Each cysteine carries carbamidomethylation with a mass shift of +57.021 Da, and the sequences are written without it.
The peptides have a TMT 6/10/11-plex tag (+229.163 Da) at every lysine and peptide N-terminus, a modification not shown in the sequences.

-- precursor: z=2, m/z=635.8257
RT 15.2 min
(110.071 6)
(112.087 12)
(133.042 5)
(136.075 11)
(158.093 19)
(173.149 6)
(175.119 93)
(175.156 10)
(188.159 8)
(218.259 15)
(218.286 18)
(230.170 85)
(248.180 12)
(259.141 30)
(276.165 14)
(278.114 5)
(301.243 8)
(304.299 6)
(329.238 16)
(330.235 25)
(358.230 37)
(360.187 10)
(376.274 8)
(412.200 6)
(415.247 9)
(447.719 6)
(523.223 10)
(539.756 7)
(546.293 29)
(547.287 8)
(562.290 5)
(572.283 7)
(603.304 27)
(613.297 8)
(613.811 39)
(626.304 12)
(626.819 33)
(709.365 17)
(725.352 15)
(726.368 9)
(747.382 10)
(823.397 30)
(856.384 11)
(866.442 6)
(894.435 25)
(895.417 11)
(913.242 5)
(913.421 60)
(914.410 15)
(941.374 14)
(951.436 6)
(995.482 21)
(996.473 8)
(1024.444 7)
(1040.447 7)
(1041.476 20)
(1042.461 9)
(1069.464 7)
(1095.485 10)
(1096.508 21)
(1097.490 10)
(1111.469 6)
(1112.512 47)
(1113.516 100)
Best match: QGMYNATTR (confidence 99%)
Modifications: only the fixed ones
Chemical formula: C50[13C]4H88N15[15N]O17S
Matched intensity: 54%
Taxon: Rattus norvegicus
Order taken from the database: none
Marked peaks: immonium R-NH3 (112.087), immonium Y (136.075), y1-NH3 (158.093), y1 (175.119), cleaved tag (230.170), y2-NH3 (259.141), y2 (276.165), YN internal (278.114), a1 (330.235), b1 (358.230), y3-NH3 (360.187), b2 (415.247), b3 (546.293), y5 (562.290), precursor-H2O++ (626.819), b4 (709.365), y6 (725.352), b5 (823.397), y7 (856.384), a6 (866.442), b6 (894.435), y8-H2O (895.417), y8 (913.421), b7 (995.482), b8 (1096.508)

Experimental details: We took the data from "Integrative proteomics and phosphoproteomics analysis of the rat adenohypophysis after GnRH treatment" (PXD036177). This one is from Rattus norvegicus. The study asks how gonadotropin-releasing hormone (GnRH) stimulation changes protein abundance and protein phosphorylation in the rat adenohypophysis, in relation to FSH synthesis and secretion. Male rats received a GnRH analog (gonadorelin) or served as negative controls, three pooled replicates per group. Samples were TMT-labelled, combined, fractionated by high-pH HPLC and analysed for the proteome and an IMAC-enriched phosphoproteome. Sample conditions: material: adenohypophysis; multiplexed conditions: negative control and GnRH (gonadorelin) treated. Protein cleavage by trypsin. Note that the data were acquired on Q Exactive HF with HCD fragmentation.